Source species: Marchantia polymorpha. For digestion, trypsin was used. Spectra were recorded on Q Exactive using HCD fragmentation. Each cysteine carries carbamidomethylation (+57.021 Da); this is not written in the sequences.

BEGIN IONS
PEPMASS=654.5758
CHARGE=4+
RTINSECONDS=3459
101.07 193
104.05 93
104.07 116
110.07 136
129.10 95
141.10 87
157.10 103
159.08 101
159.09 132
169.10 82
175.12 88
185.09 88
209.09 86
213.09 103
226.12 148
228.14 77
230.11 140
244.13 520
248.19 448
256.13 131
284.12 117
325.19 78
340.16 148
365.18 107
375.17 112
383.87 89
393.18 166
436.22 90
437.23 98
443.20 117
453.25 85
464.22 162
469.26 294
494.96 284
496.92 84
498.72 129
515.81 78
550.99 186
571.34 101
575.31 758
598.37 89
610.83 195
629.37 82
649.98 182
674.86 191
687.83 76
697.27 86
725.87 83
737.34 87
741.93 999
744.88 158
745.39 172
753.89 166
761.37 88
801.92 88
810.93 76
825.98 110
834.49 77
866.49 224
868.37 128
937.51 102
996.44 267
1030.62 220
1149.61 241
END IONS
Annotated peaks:
  101.07 Q immonium
  104.05 M immonium
  110.07 H immonium
  159.09 W immonium
  226.12 y2-H2O
  230.11 int(TGA)
  244.13 y2
  284.12 int(APD)
  383.87 y11³⁺
  437.23 b3
  469.26 y9²⁺
  498.72 b8²⁺
  575.31 y11²⁺
  610.83 y12²⁺
  674.86 y14²⁺
  737.34 b6
  744.88 y16-H2O²⁺
  753.89 y16²⁺
  801.92 y17-NH3²⁺
  866.49 y8
  937.51 y9
  996.44 b8
  1149.61 y11
Match: LWHQGDMQIGTGAAPDAPGRPSKPQ
Assignment confidence: 90%
Alternatives: none found
Molecular formula: C113H175N35O35S
Monoisotopic mass: 2614.2711 Da
Mass error: +1.2 ppm
Explained intensity: 44%
Bonds covered: 10 of 24